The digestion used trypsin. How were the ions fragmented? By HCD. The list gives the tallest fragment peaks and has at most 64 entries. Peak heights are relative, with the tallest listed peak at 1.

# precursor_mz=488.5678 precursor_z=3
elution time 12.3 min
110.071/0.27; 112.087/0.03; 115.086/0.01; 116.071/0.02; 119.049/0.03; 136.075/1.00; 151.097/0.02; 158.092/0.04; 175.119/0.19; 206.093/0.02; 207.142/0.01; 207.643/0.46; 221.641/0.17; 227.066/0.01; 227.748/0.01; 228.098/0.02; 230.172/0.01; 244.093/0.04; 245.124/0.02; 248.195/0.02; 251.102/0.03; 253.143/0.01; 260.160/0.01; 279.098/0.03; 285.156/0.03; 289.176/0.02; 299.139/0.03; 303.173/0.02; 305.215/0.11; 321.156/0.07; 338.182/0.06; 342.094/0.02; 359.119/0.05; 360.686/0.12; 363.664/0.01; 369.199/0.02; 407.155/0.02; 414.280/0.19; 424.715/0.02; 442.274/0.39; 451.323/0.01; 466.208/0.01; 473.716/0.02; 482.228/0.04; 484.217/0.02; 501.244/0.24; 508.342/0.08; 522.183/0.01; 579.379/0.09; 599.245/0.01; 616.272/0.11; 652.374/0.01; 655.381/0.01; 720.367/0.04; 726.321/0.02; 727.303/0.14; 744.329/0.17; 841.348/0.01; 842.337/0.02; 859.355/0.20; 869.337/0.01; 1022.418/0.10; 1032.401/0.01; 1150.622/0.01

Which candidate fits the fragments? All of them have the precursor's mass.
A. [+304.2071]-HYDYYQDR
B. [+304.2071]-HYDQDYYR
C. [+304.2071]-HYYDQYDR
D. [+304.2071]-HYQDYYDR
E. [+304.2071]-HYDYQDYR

Answer: B

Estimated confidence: 99%
Peak labels: imm Y 136.075, b1+ 442.274, imm H 110.071, y3+ 501.244, y6+ 859.355, a1+ 414.280, y1+ 175.119, b1++ 221.641, y5+ 744.329, y5-NH3+ 727.303, b3++ 360.686, cleaved tag 305.215, y4+ 616.272, y7+ 1022.418, y2-NH3+ 321.156, y2+ 338.182, int(DQD) 359.119, y1-NH3+ 158.092, b5++ 482.228, int(DQ) 244.093, b3+ 720.367, int(YD-CO) 251.102, int(YD) 279.098, imm R-NH3 112.087, y3-NH3+ 484.217, y6-NH3+ 842.337, b5-NH3++ 473.716, b4++ 424.715, int(YDQ) 407.155, y5-H2O+ 726.321, b2++ 303.173, y4-NH3+ 599.245, int(YDQD) 522.183, y5-H2O++ 363.664, y6-H2O+ 841.348